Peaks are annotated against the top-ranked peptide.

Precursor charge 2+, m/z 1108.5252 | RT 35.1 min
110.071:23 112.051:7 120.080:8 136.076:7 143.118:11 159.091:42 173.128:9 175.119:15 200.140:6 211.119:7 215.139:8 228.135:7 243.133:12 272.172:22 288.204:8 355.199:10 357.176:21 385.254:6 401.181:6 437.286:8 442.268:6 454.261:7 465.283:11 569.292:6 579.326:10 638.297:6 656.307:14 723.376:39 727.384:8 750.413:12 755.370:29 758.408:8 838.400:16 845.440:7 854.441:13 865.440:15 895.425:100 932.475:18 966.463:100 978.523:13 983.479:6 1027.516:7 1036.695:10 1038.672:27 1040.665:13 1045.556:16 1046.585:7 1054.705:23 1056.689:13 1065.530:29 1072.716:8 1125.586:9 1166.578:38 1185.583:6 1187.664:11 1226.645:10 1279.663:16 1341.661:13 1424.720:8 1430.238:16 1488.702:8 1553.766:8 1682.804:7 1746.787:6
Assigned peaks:
m/z 272.17: y2
m/z 357.18: b3
m/z 175.12: y1
m/z 865.44: y7
m/z 1341.66: y11
m/z 978.52: y8
m/z 243.13: b2
m/z 750.41: y6
m/z 1226.65: y10
m/z 1125.59: y9
m/z 120.08: imm F
m/z 215.14: a2
m/z 1488.70: y12
m/z 136.08: imm Y
m/z 1746.79: y14
m/z 385.25: y3
Ranked matches:
- LENLEEM[+15.9949]DTFLDTYTLPR [0.99]
Modified residues: oxidation on M7; Molecular formula: C97H150N22O35S; Theoretical neutral mass: 2215.0355 Da; Protein match: LINE-1 retrotransposable element ORF2 protein (O00370); Location: 423-440; Species: Homo sapiens; Observed mass: 2215.036 Da; Order not fixed by the main ion series: L1-E2, T13-T15

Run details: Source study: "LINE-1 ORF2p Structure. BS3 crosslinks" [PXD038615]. Taxonomy: Homo sapiens. Experimental condition: material: purified full-length ORF2p protein; treatment: BS3 cross-linker. Protein digestion was performed with trypsin. MS2 spectra: HCD, acquired on Orbitrap Exploris 480.